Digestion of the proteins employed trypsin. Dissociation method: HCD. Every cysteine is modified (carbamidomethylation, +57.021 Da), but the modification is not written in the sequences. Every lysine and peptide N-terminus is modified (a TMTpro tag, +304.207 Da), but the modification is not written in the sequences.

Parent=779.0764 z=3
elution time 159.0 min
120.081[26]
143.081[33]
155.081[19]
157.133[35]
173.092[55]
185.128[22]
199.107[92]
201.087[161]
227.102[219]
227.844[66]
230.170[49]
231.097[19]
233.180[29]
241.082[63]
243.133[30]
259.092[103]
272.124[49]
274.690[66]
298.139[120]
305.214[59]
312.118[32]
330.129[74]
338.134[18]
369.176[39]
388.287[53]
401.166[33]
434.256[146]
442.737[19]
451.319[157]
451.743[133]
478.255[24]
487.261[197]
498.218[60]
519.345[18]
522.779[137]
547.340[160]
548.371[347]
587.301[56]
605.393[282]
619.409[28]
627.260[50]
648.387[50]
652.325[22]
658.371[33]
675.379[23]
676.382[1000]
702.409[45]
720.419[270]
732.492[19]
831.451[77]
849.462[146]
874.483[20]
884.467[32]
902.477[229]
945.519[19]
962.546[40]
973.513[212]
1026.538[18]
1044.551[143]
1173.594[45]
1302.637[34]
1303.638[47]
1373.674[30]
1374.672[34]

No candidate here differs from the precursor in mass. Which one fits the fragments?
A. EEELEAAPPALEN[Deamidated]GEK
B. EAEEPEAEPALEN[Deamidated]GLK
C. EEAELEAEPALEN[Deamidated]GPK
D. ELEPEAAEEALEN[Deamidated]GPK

Choose D, ELEPEAAEEALEN[Deamidated]GPK.

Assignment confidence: near certain, 99%
Explained peaks:
- y1, 451.319
- y2, 548.371
- y2++, 274.690
- y3, 605.393
- y4, 720.419
- y5, 849.462
- y6, 962.546
- b1, 434.256
- b2, 547.340
- b3, 676.382
- b5, 902.477
- b6, 973.513
- b7, 1044.551
- b8, 1173.594
- b9, 1302.637
- b10, 1373.674
- y4-H2O, 702.409
- y5-H2O, 831.451
- y6-NH3, 945.519
- b3-H2O, 658.371
- b5-H2O, 884.467
- b7-H2O, 1026.538
- a2, 519.345
- a3, 648.387
- a5, 874.483
- internal AA, 143.081
- internal GP, 155.081
- internal AL-CO, 157.133
- internal EA-CO, 173.092
- internal AL, 185.128
- internal EP-CO, 199.107
- internal EA, 201.087
- internal EP, 227.102
- internal EE-CO, 231.097
- internal EE-H2O, 241.082
- internal LE, 243.133
- internal EE, 259.092
- internal EAA, 272.124
- internal PEA, 298.139
- internal AEE-H2O, 312.118
- internal AEE, 330.129
- internal PEAA, 369.176
- internal EAAE, 401.166
- internal PEAAE, 498.218
- internal PEAAEE, 627.260
- cleaved tag, 305.214
- b9 M+1, 1303.638
- b10 M+1, 1374.672